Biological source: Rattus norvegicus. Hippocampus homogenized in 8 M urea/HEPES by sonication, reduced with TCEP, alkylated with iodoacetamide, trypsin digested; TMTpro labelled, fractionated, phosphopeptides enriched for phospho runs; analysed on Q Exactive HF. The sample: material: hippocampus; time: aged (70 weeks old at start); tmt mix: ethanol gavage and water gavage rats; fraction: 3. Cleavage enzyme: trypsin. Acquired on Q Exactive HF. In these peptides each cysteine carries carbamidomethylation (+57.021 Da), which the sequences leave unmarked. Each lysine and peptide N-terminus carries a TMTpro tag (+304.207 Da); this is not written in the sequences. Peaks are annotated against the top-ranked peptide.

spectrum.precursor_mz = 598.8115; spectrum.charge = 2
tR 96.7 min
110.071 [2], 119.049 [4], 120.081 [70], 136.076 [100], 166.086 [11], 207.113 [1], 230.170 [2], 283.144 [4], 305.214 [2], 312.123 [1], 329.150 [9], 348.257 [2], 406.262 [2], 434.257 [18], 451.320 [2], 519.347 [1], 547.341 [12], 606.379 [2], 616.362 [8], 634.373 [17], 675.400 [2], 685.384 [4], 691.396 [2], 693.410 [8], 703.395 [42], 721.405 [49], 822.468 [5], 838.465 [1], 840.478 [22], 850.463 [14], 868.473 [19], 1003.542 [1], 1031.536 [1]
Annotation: {"120.08": "F immonium", "136.08": "Y immonium", "166.09": "y1", "305.21": "cleaved tag", "329.15": "y2", "406.26": "a1", "434.26": "b1", "519.35": "a2", "547.34": "b2", "606.38": "a3", "616.36": "b3-H2O", "634.37": "b3", "693.41": "a4", "703.40": "b4-H2O", "721.41": "b4", "840.48": "a5", "850.46": "b5-H2O", "868.47": "b5", "1003.54": "a6", "1031.54": "b6"}
Suggested sequence: ELSSFYF
Est. probability: 99%
Modifications: only the fixed ones
Chemical formula: C52[13C]7H82N8[15N]2O16
Theoretical neutral mass: 1195.6086 Da
Error: -0.1 ppm
Intensity explained: 93%
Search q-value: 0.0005
Taxon: Rattus norvegicus
Precursor neutral mass: 1195.608 Da